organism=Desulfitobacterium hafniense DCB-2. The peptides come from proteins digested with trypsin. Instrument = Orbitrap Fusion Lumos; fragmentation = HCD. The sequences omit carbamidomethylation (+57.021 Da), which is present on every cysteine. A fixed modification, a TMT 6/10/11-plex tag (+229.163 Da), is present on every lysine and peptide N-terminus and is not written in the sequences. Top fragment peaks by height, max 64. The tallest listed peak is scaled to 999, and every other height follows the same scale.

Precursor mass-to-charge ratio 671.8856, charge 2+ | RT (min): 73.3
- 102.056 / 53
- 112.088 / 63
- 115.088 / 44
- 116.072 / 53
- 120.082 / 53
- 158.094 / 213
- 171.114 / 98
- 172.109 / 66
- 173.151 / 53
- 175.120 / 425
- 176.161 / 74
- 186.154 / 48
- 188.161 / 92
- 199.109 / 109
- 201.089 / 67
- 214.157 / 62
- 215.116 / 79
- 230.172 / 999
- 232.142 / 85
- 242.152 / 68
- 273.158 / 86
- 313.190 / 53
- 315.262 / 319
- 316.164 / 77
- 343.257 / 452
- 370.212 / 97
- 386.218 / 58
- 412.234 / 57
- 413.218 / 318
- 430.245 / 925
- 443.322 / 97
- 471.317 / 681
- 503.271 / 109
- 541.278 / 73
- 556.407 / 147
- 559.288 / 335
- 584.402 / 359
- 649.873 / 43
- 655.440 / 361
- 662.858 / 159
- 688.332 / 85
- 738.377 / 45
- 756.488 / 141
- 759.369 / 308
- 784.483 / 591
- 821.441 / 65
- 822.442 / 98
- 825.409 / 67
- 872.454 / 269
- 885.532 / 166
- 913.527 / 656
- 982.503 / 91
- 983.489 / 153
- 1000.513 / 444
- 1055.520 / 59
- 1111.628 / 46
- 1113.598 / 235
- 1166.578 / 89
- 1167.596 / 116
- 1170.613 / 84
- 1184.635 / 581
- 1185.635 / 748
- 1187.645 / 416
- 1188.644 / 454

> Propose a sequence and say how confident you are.
LQIAEEPTGR, probability 99%

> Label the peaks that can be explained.
ion	m/z
imm E	102.056
imm R-NH3	112.088
y1-NH3	158.094
int PT-CO	171.114
y1	175.120
int PT	199.109
int AE	201.089
int QI-CO	214.157
y2-NH3	215.116
intact tag	230.172
y2	232.142
int QI	242.152
int QIA	313.190
a1	315.262
y3-NH3	316.164
b1	343.257
y4-H2O	412.234
y4-NH3	413.218
y4	430.245
a2	443.322
b2	471.317
y5-H2O	541.278
a3	556.407
y5	559.288
b3	584.402
b4	655.440
y6	688.332
a5	756.488
y7	759.369
b5	784.483
y8	872.454
a6	885.532
b6	913.527
y9-H2O	982.503
y9-NH3	983.489
y9	1000.513
b8	1111.628

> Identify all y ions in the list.
y1, y2, y4, y5, y6, y7, y8 and y9.

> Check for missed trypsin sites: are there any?
No site was missed.